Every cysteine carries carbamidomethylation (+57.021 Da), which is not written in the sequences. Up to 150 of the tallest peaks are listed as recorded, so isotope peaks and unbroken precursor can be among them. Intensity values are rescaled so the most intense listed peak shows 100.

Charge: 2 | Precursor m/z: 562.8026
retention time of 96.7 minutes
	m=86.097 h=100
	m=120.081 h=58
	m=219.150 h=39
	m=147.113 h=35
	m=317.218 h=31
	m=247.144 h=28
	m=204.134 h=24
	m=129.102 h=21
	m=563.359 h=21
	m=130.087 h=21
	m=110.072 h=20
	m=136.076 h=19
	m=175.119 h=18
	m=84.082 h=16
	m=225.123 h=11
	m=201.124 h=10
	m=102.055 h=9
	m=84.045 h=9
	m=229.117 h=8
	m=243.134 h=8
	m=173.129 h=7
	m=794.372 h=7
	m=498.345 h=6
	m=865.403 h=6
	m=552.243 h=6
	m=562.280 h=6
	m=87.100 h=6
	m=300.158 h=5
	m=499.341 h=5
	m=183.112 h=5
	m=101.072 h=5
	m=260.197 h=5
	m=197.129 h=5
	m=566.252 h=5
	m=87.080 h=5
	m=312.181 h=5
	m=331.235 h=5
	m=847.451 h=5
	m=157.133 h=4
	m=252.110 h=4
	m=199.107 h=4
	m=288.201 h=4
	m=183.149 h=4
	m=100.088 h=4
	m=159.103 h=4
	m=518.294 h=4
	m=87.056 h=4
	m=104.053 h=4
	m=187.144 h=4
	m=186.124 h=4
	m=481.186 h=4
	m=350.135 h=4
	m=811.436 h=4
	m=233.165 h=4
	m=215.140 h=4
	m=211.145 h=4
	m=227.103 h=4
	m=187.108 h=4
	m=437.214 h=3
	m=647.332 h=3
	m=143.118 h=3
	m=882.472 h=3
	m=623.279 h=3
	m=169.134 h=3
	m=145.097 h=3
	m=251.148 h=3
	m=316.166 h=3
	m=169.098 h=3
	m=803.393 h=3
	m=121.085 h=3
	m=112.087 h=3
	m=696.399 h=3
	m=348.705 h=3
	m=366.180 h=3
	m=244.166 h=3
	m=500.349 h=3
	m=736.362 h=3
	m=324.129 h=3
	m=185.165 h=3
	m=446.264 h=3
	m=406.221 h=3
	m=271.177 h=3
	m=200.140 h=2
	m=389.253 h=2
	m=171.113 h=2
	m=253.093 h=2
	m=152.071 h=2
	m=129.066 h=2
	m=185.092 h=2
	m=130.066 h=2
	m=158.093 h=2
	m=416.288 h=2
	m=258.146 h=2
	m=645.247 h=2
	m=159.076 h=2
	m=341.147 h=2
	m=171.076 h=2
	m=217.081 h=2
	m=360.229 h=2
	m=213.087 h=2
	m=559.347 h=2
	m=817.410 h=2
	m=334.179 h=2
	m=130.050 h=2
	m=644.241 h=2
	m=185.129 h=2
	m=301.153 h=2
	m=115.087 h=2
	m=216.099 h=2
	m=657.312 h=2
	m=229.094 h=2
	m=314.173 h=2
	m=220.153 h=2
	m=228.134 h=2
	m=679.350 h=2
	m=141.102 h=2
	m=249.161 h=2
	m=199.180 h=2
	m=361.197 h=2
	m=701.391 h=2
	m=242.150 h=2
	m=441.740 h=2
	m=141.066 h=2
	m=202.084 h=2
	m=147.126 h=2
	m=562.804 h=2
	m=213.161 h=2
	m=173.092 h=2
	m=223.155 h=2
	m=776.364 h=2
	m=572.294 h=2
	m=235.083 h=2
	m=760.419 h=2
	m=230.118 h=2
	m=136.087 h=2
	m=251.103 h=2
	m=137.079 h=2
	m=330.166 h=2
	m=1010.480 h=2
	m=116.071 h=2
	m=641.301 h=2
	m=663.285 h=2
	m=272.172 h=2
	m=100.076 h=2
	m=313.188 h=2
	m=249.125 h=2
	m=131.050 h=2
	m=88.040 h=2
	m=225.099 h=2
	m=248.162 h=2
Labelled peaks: y1 at 147.113; y2 at 260.197; y3 at 331.235; y4 at 446.264; y5 at 559.347; y6 at 696.399; y6++ at 348.705; y7 at 811.436; y7++ at 406.221; y8 at 882.472; y8++ at 441.740; b1 at 130.050; b2 at 243.134; b3 at 314.173; b5 at 566.252; b6 at 679.350; b7 at 794.372; b8 at 865.403; y1-H2O at 129.102; y1-NH3 at 130.087; y5-H2O++ at 271.177; b2-H2O at 225.123; b7-H2O at 776.364; a1 at 102.055; a2 at 215.140; prec++ at 562.804; int(LAD) at 300.158; int(ADH) at 324.129; int(DHI) at 366.180; int(LADH) at 437.214; imm. K-NH3 at 84.082; imm. L/I at 86.097; imm. D at 88.040; imm. H at 110.072; imm. L/I M+1 at 87.100
ID: (+42.01)-SLADHIDAIK [very high, 99%]
Modified residues: acetylation on the N-terminus
Precursor mass error: +2.9 ppm
Protein: STI1 domain-containing protein (lsy-22, Q93616)
Residues: 2-11
Organism: Caenorhabditis elegans

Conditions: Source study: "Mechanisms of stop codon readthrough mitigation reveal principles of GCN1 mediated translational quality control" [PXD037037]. The study's record names Caenorhabditis elegans and Homo sapiens. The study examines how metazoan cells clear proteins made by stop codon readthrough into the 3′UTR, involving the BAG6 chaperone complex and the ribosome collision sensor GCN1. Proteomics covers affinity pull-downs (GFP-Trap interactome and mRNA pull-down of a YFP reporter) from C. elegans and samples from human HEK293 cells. Enzymatic digestion was performed using trypsin. The instrument in this experiment was Q Exactive HF; ions were fragmented by HCD.